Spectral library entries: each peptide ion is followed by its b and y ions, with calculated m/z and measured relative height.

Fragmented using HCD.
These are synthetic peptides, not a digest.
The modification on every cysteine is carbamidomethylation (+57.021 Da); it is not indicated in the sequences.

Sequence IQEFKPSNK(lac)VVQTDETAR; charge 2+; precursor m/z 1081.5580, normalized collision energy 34
175.1190	9	y1
242.1499	35	b2
347.2037	6	y3
371.1925	49	b3
476.2463	16	y4
518.2609	6	b4
591.2733	6	y5
692.3210	5	y6
743.4086	2	b6
758.8837	4	y13 2+
820.3795	9	y7
822.9312	6	y14 2+
896.4654	3	y15 2+
919.4479	12	y8
960.9867	2	y16 2+
1018.5164	10	y9
1218.6324	7	y10
1332.6754	5	y11
1419.7074	10	y12
1516.7601	100	y13
1644.8551	6	y14

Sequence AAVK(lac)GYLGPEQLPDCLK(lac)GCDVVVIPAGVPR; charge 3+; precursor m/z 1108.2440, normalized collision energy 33
143.0815	1	b2
175.1190	4	y1
242.1499	2	b3
272.1717	15	y2
298.6794	1	y6 2+
428.2616	4	y4
442.2660	4	b4
499.2875	6	b5
499.2987	6	y5
596.3515	100	y6
662.3508	11	b6
709.4355	30	y7
775.4349	9	b7
808.5040	35	y8
832.4564	6	b8
907.5724	37	y9
1006.6407	11	y10
1058.5516	4	b10
1121.6677	10	y11
1186.6102	6	b11
1299.6943	13	b12
1338.7198	8	y13
1926.9775	1	y17
1985.0049	1	b17
2042.0262	1	b18

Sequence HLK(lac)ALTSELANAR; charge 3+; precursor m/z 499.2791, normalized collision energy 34
175.1190	49	y1
216.1217	40	y4 2+
226.1368	8	b3 2+
246.1561	9	y2
251.1503	25	b2
261.6554	9	b4 2+
360.1990	26	y3
368.7213	17	b6 2+
431.2361	100	y4
451.2664	25	b3
522.3035	70	b4
544.3202	91	y5
635.3875	35	b5
673.3628	33	y6
736.4352	12	b6
760.3948	46	y7
823.4672	6	b7
861.4424	15	y8
952.5098	7	b8

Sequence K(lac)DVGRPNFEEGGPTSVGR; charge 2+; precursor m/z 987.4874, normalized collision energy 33
175.1190	4	y1
232.1404	1	y2
316.1503	3	b2
331.2088	1	y3
415.2187	3	b3
418.2408	1	y4
616.3413	1	y6
628.3413	6	b5
673.3628	2	y7
673.8204	1	y13 2+
730.3842	7	y8
780.3817	1	y15 2+
829.9159	38	y16 2+
859.4268	5	y9
986.5054	1	b8
988.4694	100	y10
1115.5480	3	b9
1135.5378	1	y11
1244.5906	5	b10
1249.5808	1	y12
1301.6121	1	b11
1346.6335	13	y13
1358.6335	4	b12
1643.7660	1	b15
1799.8558	1	b17

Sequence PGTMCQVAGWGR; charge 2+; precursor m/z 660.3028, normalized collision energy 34
155.0815	38	b2
175.1190	28	y1
232.1404	18	y2
256.1292	64	b3
387.1697	8	b4
418.2197	8	y3
467.2216	5	y8 2+
475.2412	38	y4
546.2783	69	y5
547.2003	5	b5
645.3467	51	y6
675.2589	10	b6
773.4053	43	y7
774.3273	7	b7
845.3644	2	b8
933.4360	100	y8
1064.4764	50	y9
1165.5242	35	y10
1222.5455	68	y11

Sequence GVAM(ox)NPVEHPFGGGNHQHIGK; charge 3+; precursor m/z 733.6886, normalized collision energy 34
147.1128	7	y1
157.0972	75	b2
204.1343	13	y2
228.1343	100	b3
317.2183	23	y3
454.2773	26	y4
576.2889	4	y11 2+
582.3358	14	y5
683.8141	5	b14 2+
693.3447	3	y13 2+
740.8355	4	b15 2+
807.4002	4	y15 2+
855.9266	14	y16 2+
912.9481	7	y17 2+
986.4658	6	y18 2+
1021.9843	9	y19 2+
1151.5704	7	y11
1248.6232	3	y12
1385.6821	4	y13

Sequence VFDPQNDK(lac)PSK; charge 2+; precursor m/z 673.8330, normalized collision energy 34
147.1128	44	y1
234.1448	34	y2
247.1441	49	b2
331.1976	100	y3
362.1711	35	b3
493.2511	71	y8 2+
531.3137	56	y4
600.7802	18	b10 2+
646.3406	22	y5
760.3835	47	y6
888.4421	27	y7
985.4949	96	y8
1100.5219	20	y9
1247.5902	8	y10

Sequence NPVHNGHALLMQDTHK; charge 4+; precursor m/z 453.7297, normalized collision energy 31
147.1128	89	y1
193.1133	13	y3 2+
212.1030	15	b2
276.4684	7	b8 3+
284.1717	53	y2
311.1714	8	b3
314.6561	11	y5 2+
329.1760	10	y8 3+
378.6805	26	b7 2+
385.2194	65	y3
398.5414	17	y10 3+
414.1990	100	b8 2+
436.7184	26	y7 2+
438.2242	15	b12 3+
448.2303	10	b4
470.7410	88	b9 2+
493.2604	30	y8 2+
500.2463	73	y4
501.2491	56	y13 3+
510.2490	14	b14 3+
527.2831	40	b10 2+
528.7789	15	y9 2+
534.2719	15	y14 3+
555.9353	6	b15 3+
562.2732	1	b5
566.6229	9	y15 3+
625.8192	5	y11 2+
628.3049	55	y5
656.8326	12	b12 2+
714.3461	3	b13 2+
751.3701	3	y13 2+
759.3454	38	y6
872.4294	11	y7
940.4748	3	b9
985.5135	2	y8
1053.5588	1	b10

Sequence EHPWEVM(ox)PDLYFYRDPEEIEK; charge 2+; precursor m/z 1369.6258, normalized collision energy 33
267.1088	100	b2
364.1616	22	b3
679.2834	24	b5
744.3774	87	y6
778.3519	30	b6
1601.7845	27	y12
1813.8643	30	y14

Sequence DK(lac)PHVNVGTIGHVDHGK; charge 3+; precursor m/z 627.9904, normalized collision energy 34
147.1128	37	y1
204.1343	37	y2
278.1479	5	y5 2+
316.1503	51	b2
341.1932	80	y3
346.6774	24	y6 2+
375.1881	29	y7 2+
382.1903	8	b6 2+
413.2031	6	b3
431.7245	15	b7 2+
431.7301	15	y8 2+
456.2201	34	y4
460.2352	12	b8 2+
482.2540	6	y9 2+
510.7591	12	b9 2+
510.7647	12	y10 2+
550.2620	20	b4
555.2885	38	y5
560.2989	5	y11 2+
617.3204	31	y12 2+
649.3304	20	b5
666.8546	18	y13 2+
692.3475	38	y6
735.3840	26	y14 2+
749.3689	100	y7
763.3734	28	b6
771.3890	13	b14 2+
783.9104	69	y15 2+
862.4418	38	b7
862.4530	38	y8
919.4632	18	b8
963.5007	16	y9
1020.5109	74	b9
1020.5221	74	y10
1119.5906	12	y11
1190.6165	14	b11
1233.6334	32	y12
1332.7019	25	y13

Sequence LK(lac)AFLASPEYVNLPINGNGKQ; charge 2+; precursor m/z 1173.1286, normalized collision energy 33
147.0764	3	y1
275.1714	5	y2
314.2074	50	b2
332.1928	25	y3
385.2445	62	b3
446.2358	5	y4
503.2572	11	y5
532.3130	21	b4
617.3002	19	y6
645.3970	5	b5
716.4341	5	b6
730.3842	3	y7
827.4370	100	y8
940.5211	13	y9
1054.5640	13	y10
1153.6324	6	y11
1316.6957	7	y12
1542.7911	22	y14
1629.8231	7	y15
1700.8602	4	y16

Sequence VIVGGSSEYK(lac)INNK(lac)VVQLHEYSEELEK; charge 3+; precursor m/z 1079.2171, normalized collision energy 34
147.1128	25	y1
213.1598	100	b2
518.2820	14	y4
734.3567	21	y6
897.4200	14	y7
1016.0051	21	y16 2+
1163.5215	35	y9
1276.6056	19	y10
1404.6642	21	y11
1405.6902	20	y22 2+
1503.7325	24	y12